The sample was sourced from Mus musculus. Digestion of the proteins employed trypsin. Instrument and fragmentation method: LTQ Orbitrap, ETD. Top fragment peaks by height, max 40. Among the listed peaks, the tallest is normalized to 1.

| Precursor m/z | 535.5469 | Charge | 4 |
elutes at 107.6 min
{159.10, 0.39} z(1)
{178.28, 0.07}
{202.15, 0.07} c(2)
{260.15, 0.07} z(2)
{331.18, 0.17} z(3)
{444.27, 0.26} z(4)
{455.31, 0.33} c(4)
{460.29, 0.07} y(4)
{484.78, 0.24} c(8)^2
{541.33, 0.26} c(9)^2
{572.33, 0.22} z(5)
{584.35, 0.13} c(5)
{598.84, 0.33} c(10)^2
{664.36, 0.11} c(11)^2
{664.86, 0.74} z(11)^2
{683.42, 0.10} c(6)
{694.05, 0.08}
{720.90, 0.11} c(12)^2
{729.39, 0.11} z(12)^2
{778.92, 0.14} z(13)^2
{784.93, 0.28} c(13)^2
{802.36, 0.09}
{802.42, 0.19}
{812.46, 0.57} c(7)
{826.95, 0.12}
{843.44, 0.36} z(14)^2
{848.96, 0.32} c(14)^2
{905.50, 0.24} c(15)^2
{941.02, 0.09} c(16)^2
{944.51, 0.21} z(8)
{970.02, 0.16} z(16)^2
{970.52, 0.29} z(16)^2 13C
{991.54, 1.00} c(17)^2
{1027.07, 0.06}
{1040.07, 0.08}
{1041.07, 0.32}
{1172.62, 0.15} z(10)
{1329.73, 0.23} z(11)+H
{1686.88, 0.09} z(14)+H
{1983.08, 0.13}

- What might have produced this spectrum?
  ALRPEVERLDMLQQIATR, probability 99%

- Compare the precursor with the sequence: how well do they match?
  The theoretical value, m/z 535.5480, yields a relative error of -2.1 ppm.

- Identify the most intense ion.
  The ion observed at m/z 991.54 is c(17)^2. It represents the first 17 residues (ALRPEVERLDMLQQIAT), charge 2+.